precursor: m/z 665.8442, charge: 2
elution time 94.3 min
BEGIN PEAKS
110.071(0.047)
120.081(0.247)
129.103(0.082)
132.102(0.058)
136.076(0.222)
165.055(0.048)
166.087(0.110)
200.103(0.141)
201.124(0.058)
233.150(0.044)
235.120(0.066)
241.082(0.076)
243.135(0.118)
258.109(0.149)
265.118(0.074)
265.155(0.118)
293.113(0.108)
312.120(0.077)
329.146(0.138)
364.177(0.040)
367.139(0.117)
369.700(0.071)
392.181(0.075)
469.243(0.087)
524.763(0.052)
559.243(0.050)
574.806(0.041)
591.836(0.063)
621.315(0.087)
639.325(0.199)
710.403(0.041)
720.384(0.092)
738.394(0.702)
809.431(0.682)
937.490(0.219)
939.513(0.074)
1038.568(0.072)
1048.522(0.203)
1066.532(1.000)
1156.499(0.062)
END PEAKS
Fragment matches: 166.087 [y1 +F]; 265.155 [y2 +V]; 235.120 [b2 +HP]; 639.325 [b6]; 738.394 [b7 +V]; 369.700 [b7^2]; 809.431 [b8 +A]; 937.490 [b9 +Q]; 1066.532 [b10 +E]; 364.177 [b3-H2O]; 621.315 [b6-H2O]; 720.384 [b7-H2O]; 1048.522 [b10-H2O]; 524.763 [b10-H2O^2]; 710.403 [a7]; 200.103 [internal AQ]; 258.109 [internal QE]; 329.146 [internal AQE]; 110.071 [immonium H]; 120.081 [immonium F]
Top candidate: HPFASVVAQEVF (confident, 99%)
PTMs: none
Monoisotopic mass: 1329.6717 Da
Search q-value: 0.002
Protein match: Endoplasmic reticulum metallopeptidase 1 (ERMP1, Q7Z2K6)
Residues the ladder does not order: H1-P2, F3-V6

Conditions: Organism(s): Homo sapiens. Recorded for this sample: material: primary tumor tissue (large intestine); clinical group: colorectal adenocarcinoma; extract: HLA class I peptides (W6/32 immunoprecipitation). Enzyme field: none; sample not digested. Instrument: Orbitrap Ascend.